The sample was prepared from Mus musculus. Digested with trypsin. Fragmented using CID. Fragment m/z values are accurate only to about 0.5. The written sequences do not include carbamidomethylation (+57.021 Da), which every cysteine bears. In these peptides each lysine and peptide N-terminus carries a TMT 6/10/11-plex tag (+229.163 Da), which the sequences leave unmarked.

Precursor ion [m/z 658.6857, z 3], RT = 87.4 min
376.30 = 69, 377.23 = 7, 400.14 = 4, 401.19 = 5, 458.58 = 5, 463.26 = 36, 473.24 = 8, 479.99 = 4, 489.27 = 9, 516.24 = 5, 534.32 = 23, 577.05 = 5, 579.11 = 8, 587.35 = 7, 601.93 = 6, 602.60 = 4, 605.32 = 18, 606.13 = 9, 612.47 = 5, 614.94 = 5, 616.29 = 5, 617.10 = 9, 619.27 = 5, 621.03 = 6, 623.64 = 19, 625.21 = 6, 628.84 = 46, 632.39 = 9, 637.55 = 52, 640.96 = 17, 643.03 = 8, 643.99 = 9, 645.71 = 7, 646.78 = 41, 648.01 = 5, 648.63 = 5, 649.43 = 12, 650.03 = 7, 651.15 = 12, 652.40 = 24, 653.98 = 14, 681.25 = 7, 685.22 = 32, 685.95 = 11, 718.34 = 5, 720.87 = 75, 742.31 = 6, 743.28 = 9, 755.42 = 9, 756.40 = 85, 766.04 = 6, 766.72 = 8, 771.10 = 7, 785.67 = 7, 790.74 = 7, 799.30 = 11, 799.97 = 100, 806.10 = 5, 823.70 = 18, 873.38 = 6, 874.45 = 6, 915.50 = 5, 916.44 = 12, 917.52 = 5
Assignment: EEEEDPAQVLAASK, firm, 99%
Molecular formula: C79[13C]8H142N18[15N]2O31
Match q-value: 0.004
From protein: Ubiquitin carboxyl-terminal hydrolase MINDY-2 (Mindy2, Q6PDI6)
Residues: 199-212
Taxon: Mus musculus
Measured neutral mass: 1973.035 Da
Order not shown by the fragments: E1-E3, D5-A7
What each peak is:
376.30 → y1
377.23 → y1 isotope
463.26 → y2
473.24 → y7++
534.32 → y3
579.11 → b8++
587.35 → y4-H2O
605.32 → y4
606.13 → y4 isotope
614.94 → y10++
617.10 → b3
628.84 → b9++
685.22 → b10++
720.87 → b11++
756.40 → b12++
799.97 → b13++